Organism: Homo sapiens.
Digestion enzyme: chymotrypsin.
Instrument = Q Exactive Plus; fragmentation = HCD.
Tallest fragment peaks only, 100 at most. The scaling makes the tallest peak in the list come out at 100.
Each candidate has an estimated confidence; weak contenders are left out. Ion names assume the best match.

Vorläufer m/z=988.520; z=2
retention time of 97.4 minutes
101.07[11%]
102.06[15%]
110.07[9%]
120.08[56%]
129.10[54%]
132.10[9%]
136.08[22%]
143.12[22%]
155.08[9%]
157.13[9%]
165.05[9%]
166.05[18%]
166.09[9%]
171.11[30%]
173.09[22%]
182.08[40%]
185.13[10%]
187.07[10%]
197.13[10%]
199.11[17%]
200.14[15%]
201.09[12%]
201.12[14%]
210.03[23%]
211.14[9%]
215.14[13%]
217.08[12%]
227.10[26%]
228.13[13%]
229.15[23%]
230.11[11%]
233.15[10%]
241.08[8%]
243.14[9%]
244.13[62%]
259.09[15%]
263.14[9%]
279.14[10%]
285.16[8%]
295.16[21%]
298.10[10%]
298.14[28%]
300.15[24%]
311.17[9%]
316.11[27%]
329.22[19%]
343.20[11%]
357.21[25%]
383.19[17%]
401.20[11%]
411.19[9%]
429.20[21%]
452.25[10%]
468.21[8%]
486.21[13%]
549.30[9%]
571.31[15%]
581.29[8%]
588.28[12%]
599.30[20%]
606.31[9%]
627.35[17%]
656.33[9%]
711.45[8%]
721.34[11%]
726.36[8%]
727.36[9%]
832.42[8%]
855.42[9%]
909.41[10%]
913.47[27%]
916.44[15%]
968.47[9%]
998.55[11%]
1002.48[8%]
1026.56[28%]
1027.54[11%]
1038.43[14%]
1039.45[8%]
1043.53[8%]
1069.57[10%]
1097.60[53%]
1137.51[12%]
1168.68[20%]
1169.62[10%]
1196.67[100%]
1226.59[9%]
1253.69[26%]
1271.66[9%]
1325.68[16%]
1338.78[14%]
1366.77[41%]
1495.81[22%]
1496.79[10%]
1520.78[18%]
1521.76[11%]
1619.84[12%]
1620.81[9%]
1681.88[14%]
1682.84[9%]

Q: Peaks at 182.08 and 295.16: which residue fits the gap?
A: It works out to 113.08, which fits leucine or isoleucine (L/I) (residue mass 113.08).

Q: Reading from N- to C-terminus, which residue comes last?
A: The residue is tyrosine (Y).

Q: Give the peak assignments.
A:
| m/z | ion |
|---|---|
| 182.08 | y1 |
| 295.16 | y2 |
| 1520.78 | y14 |
| 1619.84 | y15 |
| 173.09 | b2 |
| 244.13 | b3 |
| 357.21 | b4 |
| 571.31 | b6 |
| 913.47 | b9 |
| 1026.56 | b10 |
| 1097.60 | b11 |
| 549.30 | b11++ |
| 1196.67 | b12 |
| 1253.69 | b13 |
| 627.35 | b13++ |
| 1366.77 | b14 |
| 1495.81 | b15 |
| 1681.88 | b17 |
| 155.08 | b2-H2O |
| 329.22 | a4 |
| 1168.68 | a12 |
| 1338.78 | a14 |
| 228.13 | internal AVG |
| 298.10 | internal EEG-H2O |
| 300.15 | internal GLE |
| 316.11 | internal EEG |
| 429.20 | internal GLEE |
| 102.06 | E immonium |
| 136.08 | Y immonium |

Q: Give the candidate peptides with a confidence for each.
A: TAAIVDADRIAVGLEEGLY, very strong, 99%